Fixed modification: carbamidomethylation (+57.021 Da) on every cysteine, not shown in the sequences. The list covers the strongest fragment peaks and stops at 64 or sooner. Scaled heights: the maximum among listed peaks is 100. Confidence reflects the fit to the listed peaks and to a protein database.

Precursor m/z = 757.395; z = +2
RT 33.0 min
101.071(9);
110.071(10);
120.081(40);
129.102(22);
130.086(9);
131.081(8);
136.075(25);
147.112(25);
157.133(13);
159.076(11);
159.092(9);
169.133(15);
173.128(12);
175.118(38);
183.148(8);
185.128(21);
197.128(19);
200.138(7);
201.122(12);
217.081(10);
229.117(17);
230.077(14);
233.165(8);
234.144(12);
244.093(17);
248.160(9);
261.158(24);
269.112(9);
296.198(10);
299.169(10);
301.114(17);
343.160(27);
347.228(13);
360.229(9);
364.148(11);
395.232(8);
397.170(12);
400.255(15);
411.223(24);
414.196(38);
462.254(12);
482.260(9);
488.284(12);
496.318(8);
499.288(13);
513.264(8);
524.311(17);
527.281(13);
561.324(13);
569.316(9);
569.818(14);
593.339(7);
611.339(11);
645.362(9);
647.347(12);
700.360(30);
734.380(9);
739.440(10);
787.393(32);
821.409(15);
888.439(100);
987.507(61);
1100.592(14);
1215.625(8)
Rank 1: LANDLVTSPDELAR - firm, 99%
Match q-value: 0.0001
Neutral mass: 1512.775 Da
Annotated peaks:
| m/z | ion |
|---|---|
| 157.13 | a2+ |
| 175.12 | y1+ |
| 185.13 | b2+ |
| 299.17 | b3+ |
| 301.11 | AND internal |
| 343.16 | NDL internal |
| 397.17 | b4-NH3+ |
| 414.20 | b4+ |
| 488.28 | y4+ |
| 499.29 | a5+ |
| 527.28 | b5+ |
| 700.36 | y6+ |
| 787.39 | y7+ |
| 888.44 | y8+ |
| 987.51 | y9+ |
| 1100.59 | y10+ |
| 1215.63 | y11+ |

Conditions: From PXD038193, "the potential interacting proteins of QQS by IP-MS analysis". The analysed material came from Arabidopsis thaliana. Conditions of this sample: material: anthers; time: flower stage 12-15; genotype: QQS overexpression (35S:QQS-Flag); extract: anti-FLAG immunoprecipitation. The protease here was trypsin. MS2 spectra: HCD, acquired on LTQ.